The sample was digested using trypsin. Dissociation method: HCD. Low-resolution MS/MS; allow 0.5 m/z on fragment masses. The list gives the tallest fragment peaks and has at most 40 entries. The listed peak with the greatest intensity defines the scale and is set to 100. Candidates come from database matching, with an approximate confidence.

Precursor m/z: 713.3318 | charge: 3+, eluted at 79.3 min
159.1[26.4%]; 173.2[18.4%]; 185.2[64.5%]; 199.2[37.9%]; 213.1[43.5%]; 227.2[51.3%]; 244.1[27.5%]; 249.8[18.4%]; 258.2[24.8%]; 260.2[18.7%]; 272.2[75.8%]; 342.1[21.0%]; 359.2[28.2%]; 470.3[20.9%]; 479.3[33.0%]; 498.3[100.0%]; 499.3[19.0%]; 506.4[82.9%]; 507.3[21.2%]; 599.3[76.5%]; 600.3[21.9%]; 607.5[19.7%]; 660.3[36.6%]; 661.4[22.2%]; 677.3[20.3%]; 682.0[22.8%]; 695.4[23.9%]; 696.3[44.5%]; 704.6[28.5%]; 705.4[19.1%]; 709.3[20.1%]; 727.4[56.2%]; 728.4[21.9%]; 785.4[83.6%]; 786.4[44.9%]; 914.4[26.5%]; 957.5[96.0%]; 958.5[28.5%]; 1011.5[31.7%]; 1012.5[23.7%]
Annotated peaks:
498.3 → y4
785.4 → y6
506.4 → y8(2+)
599.3 → y5 or b6
272.2 → y2
727.4 → b7
786.4 → y6 iso1
1011.5 → y8
914.4 → y7
159.1 → W immonium
1012.5 → y8 iso1
728.4 → b7 iso1
677.3 → b13(2+)
709.3 → b7-H2O
499.3 → y4 iso1
260.2 → b3
249.8 → y4(2+)
173.2 → b2
Hits: {"N[Deamidated]GSPNKQPSSEPEWTPEPR": "highly likely, 95%"}
Formula: C91H136N26O34
Theoretical neutral mass: 2136.9712 Da
Error: +1.1 ppm
Explained intensity: 51%
Cleavages seen: 8 of 18
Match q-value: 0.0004
Precursor neutral mass: 2136.974 Da